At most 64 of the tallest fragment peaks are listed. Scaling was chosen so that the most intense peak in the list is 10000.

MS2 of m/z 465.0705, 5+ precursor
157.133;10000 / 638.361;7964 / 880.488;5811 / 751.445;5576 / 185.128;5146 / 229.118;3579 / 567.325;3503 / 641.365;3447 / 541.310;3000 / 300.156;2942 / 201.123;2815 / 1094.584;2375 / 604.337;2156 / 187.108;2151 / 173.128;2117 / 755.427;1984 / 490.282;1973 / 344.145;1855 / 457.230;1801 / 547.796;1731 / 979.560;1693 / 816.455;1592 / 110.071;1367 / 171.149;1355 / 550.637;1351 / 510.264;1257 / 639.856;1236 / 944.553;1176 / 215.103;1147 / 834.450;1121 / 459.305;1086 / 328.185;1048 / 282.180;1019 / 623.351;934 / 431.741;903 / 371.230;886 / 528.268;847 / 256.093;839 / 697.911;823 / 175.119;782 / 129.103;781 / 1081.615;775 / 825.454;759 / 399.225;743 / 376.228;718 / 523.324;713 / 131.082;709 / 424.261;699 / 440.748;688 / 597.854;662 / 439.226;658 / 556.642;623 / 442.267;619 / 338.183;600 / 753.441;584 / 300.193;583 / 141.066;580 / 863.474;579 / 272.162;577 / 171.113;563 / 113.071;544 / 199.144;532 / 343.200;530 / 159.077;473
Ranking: {"VVTVAALGTN[+0.9840]ISIHKDEIGKVR": 0.98}
PTMs: deamidation on N10
Chemical formula: C102H177N29O32
Error: +2.0 ppm
Explained intensity: 26%
Peak identities:
157.133;10000 "?" / 638.361;7964 "?" / 880.488;5811 "?" / 751.445;5576 "?" / 185.128;5146 "?" / 229.118;3579 "?" / 567.325;3503 "?" / 641.365;3447 "y11++" / 541.310;3000 "y9++" / 300.156;2942 "internal EIG" / 201.123;2815 "?" / 1094.584;2375 "?" / 604.337;2156 "?" / 187.108;2151 "?" / 173.128;2117 "?" / 755.427;1984 "y13++" / 490.282;1973 "?" / 344.145;1855 "?" / 457.230;1801 "?" / 547.796;1731 "?" / 979.560;1693 "?" / 816.455;1592 "y7" / 110.071;1367 "imm(H)" / 171.149;1355 "a2" / 550.637;1351 "?" / 510.264;1257 "?" / 639.856;1236 "?" / 944.553;1176 "y8" / 215.103;1147 "?" / 834.450;1121 "?" / 459.305;1086 "y4" / 328.185;1048 "?" / 282.180;1019 "b3-H2O" / 623.351;934 "?" / 431.741;903 "?" / 371.230;886 "internal VTVA" / 528.268;847 "?" / 256.093;839 "?" / 697.911;823 "y12++" / 175.119;782 "y1" / 129.103;781 "?" / 1081.615;775 "y9" / 825.454;759 "y15-H2O++" / 399.225;743 "?" / 376.228;718 "?" / 523.324;713 "b6-H2O" / 131.082;709 "?" / 424.261;699 "?" / 440.748;688 "?" / 597.854;662 "y10++" / 439.226;658 "?" / 556.642;623 "y15+++" / 442.267;619 "?" / 338.183;600 "internal SIH" / 753.441;584 "b15++" / 300.193;583 "b3" / 141.066;580 "?" / 863.474;579 "?" / 272.162;577 "internal TVA" / 171.113;563 "?" / 113.071;544 "?" / 199.144;532 "b2" / 343.200;530 "internal TVAA" / 159.077;473 "?"

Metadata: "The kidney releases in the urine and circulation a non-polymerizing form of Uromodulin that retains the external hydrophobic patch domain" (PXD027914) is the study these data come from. The specimen is from Homo sapiens. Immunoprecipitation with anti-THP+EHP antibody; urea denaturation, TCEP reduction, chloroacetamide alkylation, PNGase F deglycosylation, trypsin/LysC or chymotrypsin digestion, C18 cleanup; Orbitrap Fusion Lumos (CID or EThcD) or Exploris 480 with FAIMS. Sample details: material: urine; method: Orbitrap Exploris 480, FAIMS 3 compensation voltages, 180 min gradient. Digestion enzyme: trypsin. Fragmentation was carried out by HCD.